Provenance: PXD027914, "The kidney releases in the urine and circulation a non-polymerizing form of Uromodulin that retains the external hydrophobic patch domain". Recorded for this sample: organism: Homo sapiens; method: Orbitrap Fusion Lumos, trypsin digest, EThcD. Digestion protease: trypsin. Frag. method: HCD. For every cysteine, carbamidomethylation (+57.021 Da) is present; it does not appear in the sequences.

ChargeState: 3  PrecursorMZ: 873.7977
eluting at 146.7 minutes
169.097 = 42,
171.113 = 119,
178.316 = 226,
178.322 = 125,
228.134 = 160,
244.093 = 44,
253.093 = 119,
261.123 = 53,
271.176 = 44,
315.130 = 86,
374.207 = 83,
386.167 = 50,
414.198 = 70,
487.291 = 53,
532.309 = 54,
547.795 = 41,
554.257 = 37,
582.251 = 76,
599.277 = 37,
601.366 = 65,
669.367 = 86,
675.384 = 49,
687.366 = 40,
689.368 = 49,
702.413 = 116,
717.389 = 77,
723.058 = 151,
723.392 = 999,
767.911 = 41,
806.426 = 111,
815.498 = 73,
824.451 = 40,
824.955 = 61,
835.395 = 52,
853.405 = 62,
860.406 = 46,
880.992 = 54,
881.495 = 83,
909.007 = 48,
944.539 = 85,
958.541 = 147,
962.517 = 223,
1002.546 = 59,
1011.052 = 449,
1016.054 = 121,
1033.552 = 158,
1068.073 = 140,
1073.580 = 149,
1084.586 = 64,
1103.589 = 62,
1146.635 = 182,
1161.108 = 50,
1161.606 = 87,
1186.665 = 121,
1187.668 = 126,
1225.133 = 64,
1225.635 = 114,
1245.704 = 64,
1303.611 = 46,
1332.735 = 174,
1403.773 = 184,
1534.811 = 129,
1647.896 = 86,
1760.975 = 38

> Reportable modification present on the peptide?
Modifications to report: none.

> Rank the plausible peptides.
1. VAGADANPYLLMASVLAGVHHGLTNK [99%]

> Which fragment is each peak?
b2 171.113, b3 228.134, internal-GAD 244.093, internal-PY 261.123, internal-AGAD 315.130, internal-PYL 374.207, b5 414.198, internal-PYLL 487.291, y5 532.309, b7-NH3 582.251, b7 599.277, y6 669.367, internal-PYLLMA 689.368, y15++ 767.911, y7 806.426, y16++ 824.451, y16++ iso1 824.955, y17++ 880.992, y17++ iso1 881.495, y9 962.517, y19-NH3++ 1002.546, y19++ 1011.052, y10 1033.552, y20++ 1068.073, y21++ 1103.589, y11 1146.635, y22++ 1161.108, y22++ iso1 1161.606, y24++ 1225.133, y24++ iso1 1225.635, y12 1245.704, y13 1332.735, y14 1403.773, y15 1534.811, y16 1647.896, y17 1760.975

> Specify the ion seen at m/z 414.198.
The identity of the m/z 414.198 peak is b5: the first 5 residues (VAGAD), charge 1+.

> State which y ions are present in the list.
y5, y6, y7, y9, y10, y11, y12, y13, y14, y15, y16, y17, y19, y20, y21, y22 and y24.

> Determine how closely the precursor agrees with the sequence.
Calculation gives m/z 873.7952, hence an error of +2.8 ppm.

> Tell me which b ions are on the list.
b2, b3, b5 and b7.